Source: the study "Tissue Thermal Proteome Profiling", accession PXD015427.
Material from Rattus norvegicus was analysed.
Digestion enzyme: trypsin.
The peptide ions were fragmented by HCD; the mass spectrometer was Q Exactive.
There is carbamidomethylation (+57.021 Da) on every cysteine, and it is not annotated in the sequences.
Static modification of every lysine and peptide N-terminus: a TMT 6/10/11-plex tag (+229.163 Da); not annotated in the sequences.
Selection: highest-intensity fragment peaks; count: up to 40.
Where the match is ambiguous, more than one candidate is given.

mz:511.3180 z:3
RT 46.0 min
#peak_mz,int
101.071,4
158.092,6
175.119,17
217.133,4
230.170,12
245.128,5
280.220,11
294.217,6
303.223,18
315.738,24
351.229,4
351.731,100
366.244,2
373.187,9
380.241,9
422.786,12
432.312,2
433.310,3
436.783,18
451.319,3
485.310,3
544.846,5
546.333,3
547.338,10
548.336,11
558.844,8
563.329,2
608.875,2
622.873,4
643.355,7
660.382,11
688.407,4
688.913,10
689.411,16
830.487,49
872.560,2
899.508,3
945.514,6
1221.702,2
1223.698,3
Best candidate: KN[+0.9840]GIPFQLR
Confidence in the match: firm
Molecular formula: C65[13C]8H120N16[15N]2O17; Calculated mass: 1530.9288 Da; Neutral mass: 1530.932 Da
Fragment annotation: y1 (175.119); y4 (563.329); y5 (660.382); y7 (830.487); y8 (945.514); b1++ (294.217); b2++ (351.731); b3++ (380.241); b4 (872.560); b4++ (436.783); b5++ (485.310); b6++ (558.844); b7++ (622.873); y1-NH3 (158.092); y5-NH3 (643.355); int PF-CO (217.133); int PF (245.128); int PFQ (373.187); immonium Q (101.071); whole tag (230.170)